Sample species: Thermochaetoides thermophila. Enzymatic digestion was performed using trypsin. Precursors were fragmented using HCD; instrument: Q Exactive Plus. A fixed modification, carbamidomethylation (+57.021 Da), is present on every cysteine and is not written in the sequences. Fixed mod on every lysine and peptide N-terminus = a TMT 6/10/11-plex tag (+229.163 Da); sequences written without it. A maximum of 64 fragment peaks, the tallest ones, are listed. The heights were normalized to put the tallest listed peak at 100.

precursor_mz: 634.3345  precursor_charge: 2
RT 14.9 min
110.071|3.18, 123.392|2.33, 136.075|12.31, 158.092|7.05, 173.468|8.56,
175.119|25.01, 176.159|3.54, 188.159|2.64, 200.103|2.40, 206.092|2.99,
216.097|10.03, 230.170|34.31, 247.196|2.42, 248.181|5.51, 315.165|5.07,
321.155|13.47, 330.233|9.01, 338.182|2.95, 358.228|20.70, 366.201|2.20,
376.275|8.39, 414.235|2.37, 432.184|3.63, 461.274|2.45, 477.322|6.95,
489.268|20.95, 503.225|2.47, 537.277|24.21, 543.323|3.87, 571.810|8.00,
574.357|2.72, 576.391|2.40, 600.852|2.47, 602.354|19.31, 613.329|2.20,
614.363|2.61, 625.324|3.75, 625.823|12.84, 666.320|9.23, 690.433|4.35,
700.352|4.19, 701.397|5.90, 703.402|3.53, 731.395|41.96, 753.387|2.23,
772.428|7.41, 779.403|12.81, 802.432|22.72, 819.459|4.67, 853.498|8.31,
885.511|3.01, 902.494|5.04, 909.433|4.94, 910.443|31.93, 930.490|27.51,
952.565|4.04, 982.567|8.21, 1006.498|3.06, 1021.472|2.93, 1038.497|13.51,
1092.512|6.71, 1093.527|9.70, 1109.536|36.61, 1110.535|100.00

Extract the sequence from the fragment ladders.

The uncharged mass of the precursor at m/z 634.3345 (2+) is 1266.654 Da.

The y series goes from the C-terminus, and its starting value is water plus a proton (19.018):
y1 175.119: +156.101 = R
y2 338.182: +163.063 = Y
y4 537.277: +199.095 = a gap consistent with A + Q
y5 666.320: +129.043 = E
y6 779.403: +113.083 = L/I
y7 910.443: +131.040 = M
Step from the last y ion to MH+: 357.22 = Q with the terminal +229.16

Reading the b ions from the N-terminus, with a proton (1.007) as the start:
b1 358.228: +357.221 = Q with the terminal +229.16
b2 489.268: +131.040 = M
b3 602.354: +113.086 = L/I
b4 731.395: +129.041 = E
b5 802.432: +71.037 = A
b6 930.490: +128.058 = Q
Spacing between the final b ion and MH+ minus water: 319.16 = a gap consistent with R + Y

The spectrum is assigned to QMIEAQYR, calculated mass 1266.659 Da. These steps cannot tell L from I.

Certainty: secure
Fragment matches:
- y1, 175.12
- y2, 338.18
- y4, 537.28
- y5, 666.32
- y6, 779.40
- y7, 910.44
- b1, 358.23
- b2, 489.27
- b3, 602.35
- b4, 731.40
- b5, 802.43
- b6, 930.49
- y1-NH3, 158.09
- y2-NH3, 321.16
- a1, 330.23
- a2, 461.27
- a3, 574.36
- a4, 703.40
- a6, 902.49
- precursor-H2O++, 625.32
- precursor-NH3++, 625.82
- AQ internal, 200.10
- Imm-Y, 136.08
- tag ion, 230.17